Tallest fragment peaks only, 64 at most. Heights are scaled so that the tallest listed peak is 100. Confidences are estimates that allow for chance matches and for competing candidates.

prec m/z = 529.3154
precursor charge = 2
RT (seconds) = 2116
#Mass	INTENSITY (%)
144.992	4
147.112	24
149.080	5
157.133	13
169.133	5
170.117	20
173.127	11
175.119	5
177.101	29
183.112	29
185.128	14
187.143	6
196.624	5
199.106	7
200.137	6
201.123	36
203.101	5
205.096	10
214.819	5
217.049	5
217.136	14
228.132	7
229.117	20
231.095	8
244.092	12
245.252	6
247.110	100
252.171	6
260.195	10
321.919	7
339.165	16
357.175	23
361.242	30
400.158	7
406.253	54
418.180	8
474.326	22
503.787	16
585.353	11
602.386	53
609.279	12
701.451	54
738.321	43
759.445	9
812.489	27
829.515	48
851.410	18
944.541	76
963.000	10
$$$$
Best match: LDQVQLTLK
P(correct): 99%
Also possible: none
Molecular formula: C47H84N12O15
Calculated monoisotopic mass: 1056.6179 Da
Mass error: -1.6 ppm
Share of listed intensity explained: 55%
Bonds covered: 8 of 8
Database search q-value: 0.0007
Precursor neutral mass: 1056.616 Da
Residues the ladder does not order: none
Fragment annotation: y1 147.112; y2 260.195; y3 361.242; y4 474.326; y5 602.386; y6 701.451; y7 829.515; y8 944.541; b2 229.117; b3 357.175; y5-17 585.353; y7-17 812.489; y7-18^2 406.253; b3-18 339.165; a2 201.123; internal-QV-28 200.137; internal-QV 228.132; internal-DQ 244.092

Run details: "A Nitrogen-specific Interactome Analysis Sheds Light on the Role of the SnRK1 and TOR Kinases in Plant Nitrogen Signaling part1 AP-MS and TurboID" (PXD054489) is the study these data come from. This sample is of Arabidopsis thaliana origin. Recorded for this sample: strain: PSB-D cell culture; material: cell suspension culture cells. Protease for the digest: trypsin. Mass spectrometer used: Q Exactive.